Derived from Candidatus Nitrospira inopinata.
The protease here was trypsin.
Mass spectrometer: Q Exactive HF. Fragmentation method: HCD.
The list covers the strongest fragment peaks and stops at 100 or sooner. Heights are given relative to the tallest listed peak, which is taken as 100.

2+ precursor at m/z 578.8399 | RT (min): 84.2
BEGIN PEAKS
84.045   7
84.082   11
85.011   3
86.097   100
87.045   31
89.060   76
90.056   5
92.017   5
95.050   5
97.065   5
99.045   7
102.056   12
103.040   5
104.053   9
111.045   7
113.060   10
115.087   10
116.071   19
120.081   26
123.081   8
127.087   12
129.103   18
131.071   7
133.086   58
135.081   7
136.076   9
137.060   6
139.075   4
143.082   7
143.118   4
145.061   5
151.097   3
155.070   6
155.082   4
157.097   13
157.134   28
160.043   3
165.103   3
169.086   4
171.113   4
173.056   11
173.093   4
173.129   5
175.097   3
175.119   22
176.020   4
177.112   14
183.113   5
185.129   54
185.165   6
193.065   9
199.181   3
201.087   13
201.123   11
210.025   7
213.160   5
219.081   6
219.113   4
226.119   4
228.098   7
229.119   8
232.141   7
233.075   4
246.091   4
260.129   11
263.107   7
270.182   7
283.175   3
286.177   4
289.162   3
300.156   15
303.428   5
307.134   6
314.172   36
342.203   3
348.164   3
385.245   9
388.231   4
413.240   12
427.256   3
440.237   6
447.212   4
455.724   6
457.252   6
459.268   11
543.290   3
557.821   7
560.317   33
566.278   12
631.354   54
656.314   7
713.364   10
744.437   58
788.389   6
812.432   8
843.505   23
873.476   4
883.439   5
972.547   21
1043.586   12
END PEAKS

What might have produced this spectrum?
IAEVLATAVNR (almost certain)

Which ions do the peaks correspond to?
imm E-H2O: 84.05
imm L/I: 86.10
imm E: 102.06
a2: 157.13
y1: 175.12
b2: 185.13
a3: 286.18
y2: 289.16
internal AEV: 300.16
b3: 314.17
internal EVL: 342.20
a4: 385.25
y3: 388.23
b4: 413.24
y4: 459.27
y5-NH3: 543.29
y5: 560.32
y6: 631.35
y7: 744.44
y8: 843.51
y9: 972.55
y10: 1043.59

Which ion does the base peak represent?
The signal at m/z 86.097 corresponds to imm L/I, namely the immonium ion of leucine or isoleucine.

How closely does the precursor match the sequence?
Using the theoretical m/z of 578.8379, one obtains an error of +3.5 ppm.

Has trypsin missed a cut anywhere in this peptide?
Missed cleavages: none.